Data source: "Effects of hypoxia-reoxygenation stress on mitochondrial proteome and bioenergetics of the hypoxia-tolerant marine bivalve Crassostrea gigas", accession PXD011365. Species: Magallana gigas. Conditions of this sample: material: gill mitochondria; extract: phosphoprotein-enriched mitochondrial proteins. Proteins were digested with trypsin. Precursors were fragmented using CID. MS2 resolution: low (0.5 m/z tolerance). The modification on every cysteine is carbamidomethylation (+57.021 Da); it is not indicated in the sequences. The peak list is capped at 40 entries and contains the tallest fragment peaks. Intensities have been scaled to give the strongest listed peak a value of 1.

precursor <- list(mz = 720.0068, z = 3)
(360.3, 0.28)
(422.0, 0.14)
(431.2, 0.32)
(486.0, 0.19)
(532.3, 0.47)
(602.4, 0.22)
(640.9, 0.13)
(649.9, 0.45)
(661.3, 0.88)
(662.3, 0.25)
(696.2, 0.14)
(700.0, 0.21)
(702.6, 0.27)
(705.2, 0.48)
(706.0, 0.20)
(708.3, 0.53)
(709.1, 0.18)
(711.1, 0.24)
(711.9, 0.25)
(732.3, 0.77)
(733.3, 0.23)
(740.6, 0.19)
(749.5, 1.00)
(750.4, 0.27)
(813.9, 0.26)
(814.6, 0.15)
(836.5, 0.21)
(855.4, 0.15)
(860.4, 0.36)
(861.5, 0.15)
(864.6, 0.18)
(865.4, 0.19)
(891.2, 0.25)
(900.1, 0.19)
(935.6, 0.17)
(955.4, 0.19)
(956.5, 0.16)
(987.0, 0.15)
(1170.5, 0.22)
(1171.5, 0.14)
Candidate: VSSYYHAFSGAQQAETAANR (90%)
Modified residues: none
Chemical formula: C93H136N28O32
Calculated monoisotopic mass: 2156.9875 Da
Precursor mass error: +5.1 ppm
Intensity explained: 60%
Backbone bonds with an ion: 9 of 19
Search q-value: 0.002
Species: Magallana gigas
Stretches of unproven order: V1-F8, S9-A11, N19-R20
Peak annotations:
y3 360.3
y4 431.2
y5 532.3
y12(2+) 602.4
b12-H2O(2+) 640.9
b12(2+) 649.9
y6 661.3
y6 13C 662.3
y7 732.3
y7 13C 733.3
b14(2+) 749.5
b15(2+) 813.9
b16-H2O(2+) 855.4
y8 860.4
b16(2+) 864.6
b17(2+) 900.1
b18(2+) 935.6
b8 955.4
b11 1170.5
b11 13C 1171.5